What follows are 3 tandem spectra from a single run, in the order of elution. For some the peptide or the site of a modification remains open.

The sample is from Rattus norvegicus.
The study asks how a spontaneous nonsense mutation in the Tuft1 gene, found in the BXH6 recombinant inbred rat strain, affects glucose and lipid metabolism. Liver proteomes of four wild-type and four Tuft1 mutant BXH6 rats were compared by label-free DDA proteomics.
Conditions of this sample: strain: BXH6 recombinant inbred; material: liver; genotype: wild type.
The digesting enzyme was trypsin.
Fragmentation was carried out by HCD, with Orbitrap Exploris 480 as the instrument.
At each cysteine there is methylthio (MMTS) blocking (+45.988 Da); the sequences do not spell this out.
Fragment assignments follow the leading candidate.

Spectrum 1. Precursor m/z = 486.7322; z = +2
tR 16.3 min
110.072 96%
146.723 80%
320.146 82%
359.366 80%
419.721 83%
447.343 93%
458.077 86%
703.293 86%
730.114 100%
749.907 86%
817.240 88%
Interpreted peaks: -
Likeliest peptide: not identified

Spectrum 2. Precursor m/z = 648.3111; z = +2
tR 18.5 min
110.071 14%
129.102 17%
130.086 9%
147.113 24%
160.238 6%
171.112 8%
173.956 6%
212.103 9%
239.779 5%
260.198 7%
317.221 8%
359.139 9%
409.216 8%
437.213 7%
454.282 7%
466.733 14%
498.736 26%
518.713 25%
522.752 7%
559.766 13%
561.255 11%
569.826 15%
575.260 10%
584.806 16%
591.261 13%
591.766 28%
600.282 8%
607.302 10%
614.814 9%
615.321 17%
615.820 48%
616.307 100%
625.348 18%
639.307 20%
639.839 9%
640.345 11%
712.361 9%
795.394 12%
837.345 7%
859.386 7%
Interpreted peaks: 147.113 [y1 +K], 260.198 [y2 +I], 317.221 [y3 +G], 454.282 [y4 +H], 712.361 [y6 +EE], 859.386 [y7 +M(+15.99)], 498.736 [y8^2 +H], 591.766 [y10^2 +GE], 171.112 [b2 +IG], 437.213 [b4 +EH], 518.713 [b9^2], 575.260 [b10^2 +I], 129.102 [y1-H2O], 130.086 [y1-NH3], 466.733 [y8-CH4SO^2], 559.766 [y10-CH4SO^2], 616.307 [p-CH4SO^2], 639.307 [p-H2O^2], 110.071 [imm. H]
Likeliest peptide: IGEHM(+15.99)EEHGIK [98%]
Chemical formula: C54H86N16O19S | Theoretical neutral mass: 1294.5976 Da | From protein: Thioredoxin reductase 1, cytoplasmic (Txnrd1, O89049)

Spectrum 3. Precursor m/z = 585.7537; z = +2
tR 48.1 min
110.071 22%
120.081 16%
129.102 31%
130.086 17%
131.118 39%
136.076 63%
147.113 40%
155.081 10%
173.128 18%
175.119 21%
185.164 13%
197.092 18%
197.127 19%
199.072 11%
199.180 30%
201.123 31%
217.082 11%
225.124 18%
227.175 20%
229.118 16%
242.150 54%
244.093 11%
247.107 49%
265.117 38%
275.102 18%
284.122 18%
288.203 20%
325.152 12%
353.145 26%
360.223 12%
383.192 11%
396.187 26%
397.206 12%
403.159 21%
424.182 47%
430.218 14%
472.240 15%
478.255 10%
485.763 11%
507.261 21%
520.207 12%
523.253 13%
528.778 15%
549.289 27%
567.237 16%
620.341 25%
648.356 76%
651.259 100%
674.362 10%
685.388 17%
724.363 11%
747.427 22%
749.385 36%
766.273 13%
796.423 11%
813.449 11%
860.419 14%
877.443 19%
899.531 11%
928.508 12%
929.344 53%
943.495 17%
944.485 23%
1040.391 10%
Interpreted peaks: 175.119 [y1 +R], 651.259 [y5], 929.344 [y7 +YD], 242.150 [b2 +LQ], 1040.391 [y8-NH3], 520.207 [y8-H2O^2], 225.124 [b2-NH3], 136.076 [imm. Y]
Likeliest peptide: LQYDPTCER [75%]